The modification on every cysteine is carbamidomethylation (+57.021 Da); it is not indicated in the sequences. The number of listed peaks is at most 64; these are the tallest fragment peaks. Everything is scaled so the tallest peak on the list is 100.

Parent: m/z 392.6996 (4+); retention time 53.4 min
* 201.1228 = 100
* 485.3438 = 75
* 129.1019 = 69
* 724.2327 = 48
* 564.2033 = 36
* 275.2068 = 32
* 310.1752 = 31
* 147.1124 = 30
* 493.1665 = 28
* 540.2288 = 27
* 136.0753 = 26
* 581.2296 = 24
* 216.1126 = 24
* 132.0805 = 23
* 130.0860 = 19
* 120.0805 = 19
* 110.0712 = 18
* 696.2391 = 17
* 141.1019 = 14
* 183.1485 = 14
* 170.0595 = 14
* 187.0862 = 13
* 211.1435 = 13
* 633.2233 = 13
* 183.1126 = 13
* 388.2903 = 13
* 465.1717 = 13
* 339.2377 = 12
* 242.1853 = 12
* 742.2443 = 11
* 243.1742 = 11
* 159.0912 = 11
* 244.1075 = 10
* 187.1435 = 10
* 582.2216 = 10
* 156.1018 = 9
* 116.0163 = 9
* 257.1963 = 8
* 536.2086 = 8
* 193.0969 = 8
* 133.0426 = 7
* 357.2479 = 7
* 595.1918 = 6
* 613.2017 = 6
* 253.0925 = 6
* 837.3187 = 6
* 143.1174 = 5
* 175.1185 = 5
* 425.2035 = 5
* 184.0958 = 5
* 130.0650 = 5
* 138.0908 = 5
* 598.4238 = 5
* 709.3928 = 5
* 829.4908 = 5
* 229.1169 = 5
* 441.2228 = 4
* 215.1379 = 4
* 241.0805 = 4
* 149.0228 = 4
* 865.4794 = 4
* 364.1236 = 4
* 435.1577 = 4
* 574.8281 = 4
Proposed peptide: DLEEDHACIPLKK
Assignment confidence: 99%
Mass error: -1.2 ppm
Share of listed intensity explained: 40%
Bond coverage: 7 of 12
From protein: EEF2 (MEDL_37156, A0A8S3SSX2)
Order not fixed by the main ion series: D1-L2, E3-H6, A7-C8
Peak annotations:
y(1)	147.1124
y(2)	275.2068
y(3)	388.2903
y(4)	485.3438
y(4)^2+	243.1742
y(5)	598.4238
y(7)	829.4908
b(2)	229.1169
y(1)-18	129.1019
y(1)-17	130.0860
y(2)-18	257.1963
a(2)	201.1228
internal PLK	339.2377
H immonium	110.0712
C(cam) immonium	133.0426

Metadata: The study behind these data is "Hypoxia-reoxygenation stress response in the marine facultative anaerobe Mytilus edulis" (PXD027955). The sample under study is from Mytilus edulis. Sample details: material: digestive gland mitochondria; extract: phosphoprotein enrichment; treatment: hypoxia-reoxygenation (10 min anoxia, 15 min reoxygenation). Enzyme used for proteolysis: trypsin. These spectra were measured on Q Exactive.